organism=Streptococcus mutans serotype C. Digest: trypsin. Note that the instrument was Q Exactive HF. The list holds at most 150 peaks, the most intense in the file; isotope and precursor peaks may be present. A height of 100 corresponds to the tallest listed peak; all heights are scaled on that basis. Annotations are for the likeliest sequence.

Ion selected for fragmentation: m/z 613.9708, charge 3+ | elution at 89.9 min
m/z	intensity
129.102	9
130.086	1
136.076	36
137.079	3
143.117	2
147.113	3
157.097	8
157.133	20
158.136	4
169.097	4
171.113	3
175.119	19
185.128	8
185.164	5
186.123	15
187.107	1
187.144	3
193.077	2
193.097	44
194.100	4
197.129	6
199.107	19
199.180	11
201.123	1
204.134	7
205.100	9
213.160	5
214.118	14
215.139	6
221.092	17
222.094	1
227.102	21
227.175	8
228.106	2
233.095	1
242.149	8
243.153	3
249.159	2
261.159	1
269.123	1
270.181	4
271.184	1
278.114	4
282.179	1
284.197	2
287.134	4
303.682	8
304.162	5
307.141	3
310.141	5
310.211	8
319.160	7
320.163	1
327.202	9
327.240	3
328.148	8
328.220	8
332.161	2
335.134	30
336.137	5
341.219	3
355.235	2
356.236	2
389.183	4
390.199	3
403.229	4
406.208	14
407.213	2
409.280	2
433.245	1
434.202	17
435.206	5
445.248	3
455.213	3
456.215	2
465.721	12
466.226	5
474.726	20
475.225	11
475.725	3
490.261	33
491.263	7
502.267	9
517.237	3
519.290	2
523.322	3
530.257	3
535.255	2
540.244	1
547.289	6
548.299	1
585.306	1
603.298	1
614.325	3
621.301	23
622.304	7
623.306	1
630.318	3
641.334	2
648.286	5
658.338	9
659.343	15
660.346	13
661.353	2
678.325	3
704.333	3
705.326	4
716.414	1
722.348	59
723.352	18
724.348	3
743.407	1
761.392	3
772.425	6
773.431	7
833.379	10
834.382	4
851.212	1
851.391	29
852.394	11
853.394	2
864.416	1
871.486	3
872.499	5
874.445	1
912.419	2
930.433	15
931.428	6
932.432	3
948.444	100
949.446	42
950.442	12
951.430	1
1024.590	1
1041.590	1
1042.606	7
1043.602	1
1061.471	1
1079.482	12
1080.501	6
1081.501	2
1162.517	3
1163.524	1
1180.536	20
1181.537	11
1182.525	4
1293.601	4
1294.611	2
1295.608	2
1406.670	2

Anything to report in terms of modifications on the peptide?
The answer is no.

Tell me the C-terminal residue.
Arginine (R)

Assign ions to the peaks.
175.119 = y1 +R; 304.162 = y2 +E; 403.229 = y3 +V; 490.261 = y4 +S; 621.301 = y5 +M; 722.348 = y6 +T; 851.391 = y7 +E; 948.444 = y8 +P; 474.726 = y8^2; 1079.482 = y9 +M; 540.244 = y9^2; 1180.536 = y10 +T; 221.092 = b2 +GY; 335.134 = b3 +N; 434.202 = b4 +V; 547.289 = b5 +I; 287.134 = y2-17; 704.333 = y6-18; 705.326 = y6-17; 833.379 = y7-18; 930.433 = y8-18; 465.721 = y8-18^2; 1061.471 = y9-18; 1162.517 = y10-18; 530.257 = b5-17; 743.407 = b7-18; 874.445 = b8-18; 193.097 = a2; 307.141 = a3; 406.208 = a4; 519.290 = a5; 169.097 = internal SV-18; 185.164 = internal VI-28; 186.123 = internal NV-28; 187.107 = internal SV; 187.144 = internal IT-28; 197.129 = internal IT-18; 199.107 = internal PE-28; 199.180 = internal II-28; 205.100 = internal TM-28; 213.160 = internal VI; 214.118 = internal NV; 215.139 = internal IT; 227.102 = internal PE; 227.175 = internal II; 233.095 = internal TM; 278.114 = internal YN; 310.141 = internal PET-18; 310.211 = internal IIT-18; 327.202 = internal NVI; 328.148 = internal PET; 328.220 = internal IIT; 136.076 = imm(Y); 137.079 = imm(Y) isotope; 194.100 = a2 isotope; 222.094 = b2 isotope; 228.106 = internal PE isotope; 336.137 = b3 isotope; 407.213 = a4 isotope; 435.206 = b4 isotope; 466.226 = y8-18^2 isotope; 475.225 = y8^2 isotope; 475.725 = y8^2 2nd isotope; 491.263 = y4 isotope; 622.304 = y5 isotope; 623.306 = y5 2nd isotope; 723.352 = y6 isotope; 834.382 = y7-18 isotope; 852.394 = y7 isotope; 853.394 = y7 2nd isotope; 931.428 = y8-18 isotope; 932.432 = y8-18 2nd isotope; 949.446 = y8 isotope; 950.442 = y8 2nd isotope; 1163.524 = y10-18 isotope; 1181.537 = y10 isotope

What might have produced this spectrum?
GYNVIITMPETMSVER
ID confidence: near certain

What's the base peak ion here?
Peak at m/z 948.444, assigned y8: the last 8 residues (PETMSVER), charge 1+.